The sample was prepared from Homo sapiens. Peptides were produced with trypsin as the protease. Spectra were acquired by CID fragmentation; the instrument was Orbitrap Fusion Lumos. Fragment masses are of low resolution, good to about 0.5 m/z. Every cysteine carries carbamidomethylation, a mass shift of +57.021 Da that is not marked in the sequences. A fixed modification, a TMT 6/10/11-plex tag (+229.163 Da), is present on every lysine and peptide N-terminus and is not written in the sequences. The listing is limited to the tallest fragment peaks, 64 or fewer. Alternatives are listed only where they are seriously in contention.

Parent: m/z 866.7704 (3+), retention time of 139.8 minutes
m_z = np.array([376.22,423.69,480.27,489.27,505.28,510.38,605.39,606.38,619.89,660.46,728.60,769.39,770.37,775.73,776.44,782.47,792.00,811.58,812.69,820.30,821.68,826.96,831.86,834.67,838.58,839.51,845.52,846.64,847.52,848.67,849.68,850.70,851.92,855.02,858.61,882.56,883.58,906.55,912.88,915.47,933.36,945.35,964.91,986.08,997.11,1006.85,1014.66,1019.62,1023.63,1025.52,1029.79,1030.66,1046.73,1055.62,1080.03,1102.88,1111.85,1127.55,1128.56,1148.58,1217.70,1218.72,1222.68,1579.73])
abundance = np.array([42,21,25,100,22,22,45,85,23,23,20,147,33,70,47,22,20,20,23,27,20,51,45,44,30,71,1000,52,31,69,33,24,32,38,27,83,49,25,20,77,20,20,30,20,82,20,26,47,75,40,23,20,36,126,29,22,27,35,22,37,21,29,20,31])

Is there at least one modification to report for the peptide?
Yes, the peptide is modified: oxidation on M5.

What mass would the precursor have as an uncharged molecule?
That works out to 2597.289 Da: (m/z − 1.00728) × 3.

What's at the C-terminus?
K, lysine.

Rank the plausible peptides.
1. SGDPM(ox)ILSCLMEHLYTEK [very strong]

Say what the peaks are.
  376.22 y(1)
  489.27 b(3)
  505.28 y(2)
  510.38 y(6)++
  606.38 y(3)
  660.46 b(10)++
  769.39 y(4)
  770.37 y(4) M+1
  882.56 y(5)
  883.58 y(5) M+1
  915.47 b(14)++
  997.11 b(15)++
  1019.62 y(6)
  1055.62 y(15)++
  1148.58 y(7)
  1579.73 b(12)

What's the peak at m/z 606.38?
The peak at m/z 606.38 is the ion y(3), which here means the last 3 residues (TEK), charge 1+.

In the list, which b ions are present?
b3, b10, b12, b14 and b15.